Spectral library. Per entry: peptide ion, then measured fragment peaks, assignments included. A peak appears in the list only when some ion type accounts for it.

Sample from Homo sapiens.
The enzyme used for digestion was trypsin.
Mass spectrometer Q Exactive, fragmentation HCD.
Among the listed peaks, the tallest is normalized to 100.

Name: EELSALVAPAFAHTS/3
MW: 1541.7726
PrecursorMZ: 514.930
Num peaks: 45
110.071 55 imm(H)
120.080 29 imm(F)
141.101 54 AP-CO internal
159.075 11 SA internal
169.096 57 AP internal
173.127 35 LS-CO internal
183.112 15 LS-H2O internal
185.127 13 AL internal
201.122 16 LS internal
207.096 20 y2
209.102 27 AH internal
231.096 14 a2
239.112 29 HT internal
241.080 17 b2-H2O
243.132 11 EL internal
254.148 28 LSA-H2O internal
259.091 33 b2
272.159 44 LSA internal
316.163 26 PAF internal
326.142 57 y3-H2O
344.154 63 y3
354.164 24 b3-H2O
356.169 17 FAH internal
356.671 40 y7-H2O^2
365.677 91 y7^2
372.174 22 b3
387.201 21 APAF internal
397.182 25 y4-H2O
401.199 22 y8^2
415.190 22 y4
427.208 11 AFAH internal
441.194 18 b4-H2O
512.231 66 b5-H2O
524.258 55 PAFAH internal
530.243 40 b5
544.247 23 y5-H2O
562.258 39 y5
615.282 15 y6-H2O
625.312 49 b6-H2O
633.294 43 y6
643.327 50 b6
712.337 37 y7-H2O
730.347 100 y7
742.395 11 b7
801.385 20 y8
ID confidence: 99%

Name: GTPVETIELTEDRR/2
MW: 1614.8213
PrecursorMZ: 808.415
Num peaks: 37
112.086 6 imm(R-NH3)
131.081 9 a2
159.075 6 b2
169.132 29 PV-CO internal
175.118 48 y1
197.127 19 PV internal
238.117 16 b3-H2O
256.127 8 b3
313.207 16 y2-H2O
326.169 27 PVE internal
331.218 96 y2
427.216 11 TPVE internal
428.231 6 y3-H2O
446.243 9 y3
466.227 6 b5-H2O
484.238 6 b5
566.797 21 y9^2
631.321 10 y10^2
659.306 8 y5-NH3
669.343 8 PVETIE internal
680.360 9 b7-H2O
720.373 9 y12-H2O^2
720.868 17 y12-NH3^2
729.379 100 y12^2
771.401 7 y6-H2O
772.396 9 y6-NH3
789.417 10 y6
799.407 64 p-H2O^2
901.432 19 y7-NH3
918.459 7 y7
1014.519 8 y8-NH3
1115.565 13 y9-NH3
1132.587 7 y9
1244.609 16 y10-NH3
1261.630 8 y10
1285.604 7 b12
1441.709 8 b13
ID confidence: 99%

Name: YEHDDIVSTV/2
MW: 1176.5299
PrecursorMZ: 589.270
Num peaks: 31
84.044 5 imm(E-H2O)
86.096 52 imm(L/I)
110.071 32 imm(H)
118.086 56 y1
136.075 21 imm(Y)
161.091 34 ST-CO internal
171.075 19 ST-H2O internal
189.086 75 ST internal
201.122 24 y2-H2O
219.132 89 y2
253.091 14 HD internal
265.117 6 a2
267.108 5 EH internal
288.154 22 y3-H2O
293.110 5 b2
306.164 13 y3
368.117 25 HDD internal
430.169 16 b3
481.201 22 HDDI internal
497.160 6 EHDD internal
545.194 13 b4
580.266 18 p-H2O^2
642.210 11 b5-H2O
660.221 70 b5
745.309 29 a6
755.290 6 b6-H2O
773.304 100 b6
854.359 5 b7-H2O
872.374 32 b7
941.390 22 b8-H2O
959.402 9 b8
ID confidence: 99%